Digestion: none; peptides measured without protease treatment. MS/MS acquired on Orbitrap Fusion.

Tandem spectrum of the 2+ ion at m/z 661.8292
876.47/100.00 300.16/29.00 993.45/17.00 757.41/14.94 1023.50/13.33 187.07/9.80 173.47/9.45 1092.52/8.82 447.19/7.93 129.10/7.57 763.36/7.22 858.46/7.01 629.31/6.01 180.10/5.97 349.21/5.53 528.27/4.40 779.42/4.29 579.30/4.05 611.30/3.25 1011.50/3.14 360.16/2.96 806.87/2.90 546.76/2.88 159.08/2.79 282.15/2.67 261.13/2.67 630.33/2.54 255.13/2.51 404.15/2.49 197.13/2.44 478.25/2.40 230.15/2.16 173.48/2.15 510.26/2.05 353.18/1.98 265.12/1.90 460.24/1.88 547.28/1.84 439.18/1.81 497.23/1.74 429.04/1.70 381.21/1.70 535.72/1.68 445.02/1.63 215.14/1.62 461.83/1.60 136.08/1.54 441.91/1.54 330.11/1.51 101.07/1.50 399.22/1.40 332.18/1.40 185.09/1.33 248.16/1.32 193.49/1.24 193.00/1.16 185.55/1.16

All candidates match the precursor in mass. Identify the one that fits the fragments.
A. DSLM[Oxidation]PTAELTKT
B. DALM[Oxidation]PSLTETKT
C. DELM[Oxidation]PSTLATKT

B fits best. A count of matched b and y ions gives 2 for A, 10 for B and 2 for C.

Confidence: 0.99
Annotation:
a2 159.08
int(PS) 185.09
b2 187.07
int(LT-H2O) 197.13
int(LT) 215.14
y2-H2O 230.15
y2 248.16
int(LM[Oxidation]) 261.13
b3-H2O 282.15
b3 300.16
y3-NH3 332.18
y3 349.21
int(PSLT) 399.22
b4 447.19
y4-H2O 460.24
y4 478.25
int(PSLTE) 528.27
y5 579.30
int(PSLTET) 629.31
y7 779.42
y8-H2O 858.46
y8 876.47
b10-CH4SO 1011.50
y9 1023.50